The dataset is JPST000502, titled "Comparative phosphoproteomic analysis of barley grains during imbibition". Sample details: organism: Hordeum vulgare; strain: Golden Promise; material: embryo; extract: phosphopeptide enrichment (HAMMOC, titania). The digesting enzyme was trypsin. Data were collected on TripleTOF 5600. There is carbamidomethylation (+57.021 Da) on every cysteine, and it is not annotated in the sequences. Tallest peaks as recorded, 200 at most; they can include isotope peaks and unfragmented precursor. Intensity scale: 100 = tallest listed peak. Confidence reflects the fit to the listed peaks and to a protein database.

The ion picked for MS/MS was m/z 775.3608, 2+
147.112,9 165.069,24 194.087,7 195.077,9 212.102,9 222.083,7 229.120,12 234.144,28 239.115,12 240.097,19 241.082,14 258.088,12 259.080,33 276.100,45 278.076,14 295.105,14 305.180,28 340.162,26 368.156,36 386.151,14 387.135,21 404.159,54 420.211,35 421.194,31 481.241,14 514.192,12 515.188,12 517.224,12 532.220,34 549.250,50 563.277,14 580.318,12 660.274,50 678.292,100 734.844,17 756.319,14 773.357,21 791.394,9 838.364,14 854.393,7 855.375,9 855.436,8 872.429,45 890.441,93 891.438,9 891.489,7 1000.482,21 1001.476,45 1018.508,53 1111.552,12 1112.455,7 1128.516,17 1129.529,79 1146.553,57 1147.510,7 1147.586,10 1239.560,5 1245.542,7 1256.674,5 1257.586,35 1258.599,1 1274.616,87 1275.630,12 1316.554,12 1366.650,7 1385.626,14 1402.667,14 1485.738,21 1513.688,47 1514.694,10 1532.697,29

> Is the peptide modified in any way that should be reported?
Yes, this peptide has oxidation on M1.

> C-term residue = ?
Lysine, written K.

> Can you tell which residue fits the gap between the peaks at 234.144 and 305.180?
The two peaks differ by 71.036; this matches alanine (A), residue mass 71.037.

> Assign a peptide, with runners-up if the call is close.
M[Oxidation]QQQQLVEEDASK
Chance of being right: 0.99

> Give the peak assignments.
147.11  y1
212.10  b2-CH4SO
234.14  y2
258.09  b2-H2O
276.10  b2
305.18  y3
340.16  b3-CH4SO
386.15  b3-H2O
387.14  b3-NH3
404.16  b3
420.21  y4
515.19  b4-NH3
532.22  b4
549.25  y5
660.27  b5
678.29  y6
756.32  b6-NH3
773.36  b6
872.43  b7
890.44  y8
891.44  y8 13C
1000.48  y9-H2O
1001.48  b8
1018.51  y9
1129.53  y10-NH3
1146.55  y10
1245.54  b10
1257.59  y11-NH3
1258.60  y11-NH3 13C
1274.62  y11
1275.63  y11 13C
1316.55  b11
1402.67  y12

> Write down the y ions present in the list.
y1, y2, y3, y4, y5, y6, y8, y9, y10, y11 and y12.

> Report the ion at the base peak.
The ion observed at m/z 678.292 is y6. It represents the last 6 residues (EEDASK), charge 1+.

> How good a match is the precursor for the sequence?
The expected m/z is 775.3618, making the error -1.3 ppm.